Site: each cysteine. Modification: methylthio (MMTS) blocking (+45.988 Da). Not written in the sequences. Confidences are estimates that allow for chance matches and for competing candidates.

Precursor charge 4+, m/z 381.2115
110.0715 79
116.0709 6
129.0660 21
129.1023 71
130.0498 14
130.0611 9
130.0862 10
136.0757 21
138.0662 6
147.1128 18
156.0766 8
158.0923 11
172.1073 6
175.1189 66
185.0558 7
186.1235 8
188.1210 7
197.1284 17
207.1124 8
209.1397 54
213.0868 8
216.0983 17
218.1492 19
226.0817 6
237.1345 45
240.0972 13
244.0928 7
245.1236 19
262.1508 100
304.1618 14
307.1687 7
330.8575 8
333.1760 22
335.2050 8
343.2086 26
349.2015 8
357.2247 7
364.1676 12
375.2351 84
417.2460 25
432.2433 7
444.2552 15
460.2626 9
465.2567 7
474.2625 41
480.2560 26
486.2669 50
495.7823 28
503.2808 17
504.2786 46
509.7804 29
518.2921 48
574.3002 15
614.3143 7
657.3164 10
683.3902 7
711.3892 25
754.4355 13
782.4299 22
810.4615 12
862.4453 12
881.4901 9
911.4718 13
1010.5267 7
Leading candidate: HVNKRPASGAEISR
Probability: 90%
Modifications: none | Formula: C63H108N24O20 | Matched intensity: 51% | Backbone bonds with an ion: 6 of 13 | Protein match: Fimbrin (SAC6, P32599) | Organism: Saccharomyces cerevisiae | Measured neutral mass: 1520.817 Da
Fragment ions: 110.0715 -> immonium H, 129.0660 -> GA internal, 158.0923 -> y1-NH3+, 175.1189 -> y1+, 188.1210 -> y3++, 209.1397 -> a2+, 216.0983 -> ASG internal, 237.1345 -> b2+, 245.1236 -> y2-NH3+, 262.1508 -> y2+, 357.2247 -> y3-H2O+, 375.2351 -> y3+, 465.2567 -> b9-H2O++, 474.2625 -> b9++, 486.2669 -> y4-H2O+, 504.2786 -> y4+, 509.7804 -> b10++, 574.3002 -> b11++

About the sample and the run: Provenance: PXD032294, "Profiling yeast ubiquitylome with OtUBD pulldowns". Sample: Saccharomyces cerevisiae. Conditions of this sample: material: whole cell lysate, affinity pulldown eluate; medium: YPD; time: mid-exponential phase. The peptides come from proteins digested with trypsin. Spectrometer: Q Exactive.